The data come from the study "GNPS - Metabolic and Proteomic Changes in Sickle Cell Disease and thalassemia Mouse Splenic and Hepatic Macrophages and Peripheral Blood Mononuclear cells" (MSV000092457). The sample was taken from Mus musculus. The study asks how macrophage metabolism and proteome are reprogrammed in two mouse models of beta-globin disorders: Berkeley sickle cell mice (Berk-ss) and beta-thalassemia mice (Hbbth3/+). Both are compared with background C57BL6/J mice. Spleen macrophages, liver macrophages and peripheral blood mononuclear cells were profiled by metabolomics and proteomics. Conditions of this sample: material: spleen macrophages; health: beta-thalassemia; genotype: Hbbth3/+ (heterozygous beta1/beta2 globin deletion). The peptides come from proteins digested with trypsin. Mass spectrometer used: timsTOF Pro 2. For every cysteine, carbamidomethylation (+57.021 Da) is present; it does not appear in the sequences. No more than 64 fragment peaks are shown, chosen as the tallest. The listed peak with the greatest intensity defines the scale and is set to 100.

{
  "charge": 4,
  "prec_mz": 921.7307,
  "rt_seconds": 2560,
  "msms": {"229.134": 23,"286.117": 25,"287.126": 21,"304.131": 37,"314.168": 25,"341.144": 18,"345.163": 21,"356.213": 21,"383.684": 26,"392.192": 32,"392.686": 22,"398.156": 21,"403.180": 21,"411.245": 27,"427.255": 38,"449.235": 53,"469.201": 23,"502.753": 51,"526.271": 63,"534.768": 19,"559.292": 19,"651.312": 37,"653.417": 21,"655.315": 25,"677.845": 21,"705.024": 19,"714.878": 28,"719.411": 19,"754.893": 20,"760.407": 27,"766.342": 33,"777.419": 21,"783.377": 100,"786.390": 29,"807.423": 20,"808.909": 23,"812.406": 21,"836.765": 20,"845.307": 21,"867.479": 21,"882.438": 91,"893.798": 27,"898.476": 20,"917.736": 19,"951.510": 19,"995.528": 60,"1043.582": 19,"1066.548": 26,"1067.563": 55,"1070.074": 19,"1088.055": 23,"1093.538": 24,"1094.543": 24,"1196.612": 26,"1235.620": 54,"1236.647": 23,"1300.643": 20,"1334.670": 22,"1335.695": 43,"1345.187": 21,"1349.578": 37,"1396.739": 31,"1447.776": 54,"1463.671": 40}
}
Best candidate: MATYLAELLILNYGTHVITSVDAGAALVQEDHVR (90%)
Modified residues: none | Molecular formula: C164H263N43O51S | Mass error: -2.5 ppm | Matched intensity: 39% | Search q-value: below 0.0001 | Taxon: Mus musculus | Stretches of unproven order: M1-T3, Y4-A6, E7-Y13, G14-A25, H32-R34
Peaks accounted for: [(286.117, "b3-H2O"), (304.131, "b3"), (314.168, "int(LAE)"), (392.192, "y6++"), (403.180, "int(TSVD)"), (411.245, "y3"), (427.255, "int(LAEL)"), (449.235, "int(ATYL)"), (526.271, "y4"), (651.312, "b6"), (655.315, "y5"), (766.342, "y6-NH3"), (783.377, "y6"), (882.438, "y7"), (995.528, "y8"), (1066.548, "y9"), (1088.055, "y21++"), (1236.647, "b23-H2O++"), (1345.187, "b26++")]